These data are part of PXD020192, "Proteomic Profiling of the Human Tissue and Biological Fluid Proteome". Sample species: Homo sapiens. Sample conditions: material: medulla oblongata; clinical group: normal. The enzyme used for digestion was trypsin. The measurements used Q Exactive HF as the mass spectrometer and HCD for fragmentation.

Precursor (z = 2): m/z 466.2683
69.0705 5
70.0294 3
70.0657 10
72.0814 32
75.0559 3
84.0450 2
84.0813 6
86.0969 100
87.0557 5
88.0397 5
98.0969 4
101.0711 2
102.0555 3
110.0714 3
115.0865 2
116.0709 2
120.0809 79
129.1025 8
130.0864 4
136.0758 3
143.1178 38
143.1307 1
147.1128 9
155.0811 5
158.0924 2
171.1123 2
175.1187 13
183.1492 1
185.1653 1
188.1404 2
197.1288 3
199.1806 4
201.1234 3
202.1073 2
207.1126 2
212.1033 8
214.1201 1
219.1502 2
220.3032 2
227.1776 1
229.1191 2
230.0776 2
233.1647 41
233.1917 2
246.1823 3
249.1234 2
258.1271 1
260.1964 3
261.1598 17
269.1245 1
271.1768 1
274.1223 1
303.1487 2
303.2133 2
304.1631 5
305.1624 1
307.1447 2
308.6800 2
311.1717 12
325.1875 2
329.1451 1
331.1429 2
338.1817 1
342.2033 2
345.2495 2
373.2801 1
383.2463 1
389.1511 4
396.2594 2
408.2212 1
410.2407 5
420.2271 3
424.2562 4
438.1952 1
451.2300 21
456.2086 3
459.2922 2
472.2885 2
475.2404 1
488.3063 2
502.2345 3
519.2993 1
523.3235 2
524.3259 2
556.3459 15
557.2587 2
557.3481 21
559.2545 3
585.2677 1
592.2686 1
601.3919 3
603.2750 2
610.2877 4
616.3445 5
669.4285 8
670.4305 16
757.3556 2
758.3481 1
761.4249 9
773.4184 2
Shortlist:
* [Carbamidomethyl]-IC[Carbamidomethyl]LDILK (prob. 75%)
Measured neutral mass: 930.522 Da
Fragment matches: 147.1128 (y1) | 260.1964 (y2) | 373.2801 (y3) | 488.3063 (y4) | 601.3919 (y5) | 761.4249 (y6) | 171.1123 (b1) | 331.1429 (b2) | 559.2545 (b4) | 129.1025 (y1-H2O) | 130.0864 (y1-NH3) | 143.1178 (a1) | 303.1487 (a2) | 342.2033 (int. LDI) | 389.1511 (int. C[Carbamidomethyl]LD) | 502.2345 (int. C[Carbamidomethyl]LDI) | 84.0813 (imm(K-NH3)) | 86.0969 (imm(L/I)) | 88.0397 (imm(D))